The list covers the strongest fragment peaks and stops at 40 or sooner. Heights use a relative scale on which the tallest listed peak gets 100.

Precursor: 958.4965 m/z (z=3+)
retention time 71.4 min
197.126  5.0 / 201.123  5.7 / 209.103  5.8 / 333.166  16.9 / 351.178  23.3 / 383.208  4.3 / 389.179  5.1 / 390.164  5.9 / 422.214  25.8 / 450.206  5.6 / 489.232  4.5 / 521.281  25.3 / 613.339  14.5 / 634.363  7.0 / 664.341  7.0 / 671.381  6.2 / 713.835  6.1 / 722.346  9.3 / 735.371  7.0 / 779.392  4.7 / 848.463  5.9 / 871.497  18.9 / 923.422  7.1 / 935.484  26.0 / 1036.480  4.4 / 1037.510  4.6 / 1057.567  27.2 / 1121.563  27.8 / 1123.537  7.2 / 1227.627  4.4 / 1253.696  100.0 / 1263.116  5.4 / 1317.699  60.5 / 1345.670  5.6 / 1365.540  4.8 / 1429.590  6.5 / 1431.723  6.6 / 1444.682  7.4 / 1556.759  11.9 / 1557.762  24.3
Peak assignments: 197.126 -> internal PV, 201.123 -> internal SL, 209.103 -> internal HA, 333.166 -> b3-H2O, 351.178 -> b3, 383.208 -> internal PVW, 422.214 -> b4, 450.206 -> y4, 521.281 -> b5, 634.363 -> b6, 664.341 -> y6, 671.381 -> y7-CH4SO, 713.835 -> b14-NH3++, 722.346 -> b14++, 735.371 -> y7, 848.463 -> y8, 871.497 -> y9-CH4SO, 935.484 -> y9, 1057.567 -> y10-CH4SO, 1121.563 -> y10, 1253.696 -> y12-CH4SO, 1317.699 -> y12, 1556.759 -> b15
Plausible peptides:
* NVHAVIVGEHGDSQLPVWSLATIAGM[Oxidation]R (probable)
Modified residues: oxidation on M26; Elemental formula: C126H201N37O38S; Precursor error: +0.8 ppm; Bonds covered: 12 of 26; Residues whose order the peaks leave open: N1-H3, V7-Q14, P16-V17, T22-I23, A24-R27

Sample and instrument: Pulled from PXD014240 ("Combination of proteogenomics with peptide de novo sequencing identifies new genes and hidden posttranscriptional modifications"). The sample was taken from Sordaria macrospora. The sample: strain: R19027 (wild type); genotype: wild type; genome: PRJNA391581; material: mycelium; time: 7 days; medium: BMM liquid medium; method: trypsin digestion, pH 8. For digestion, trypsin was used.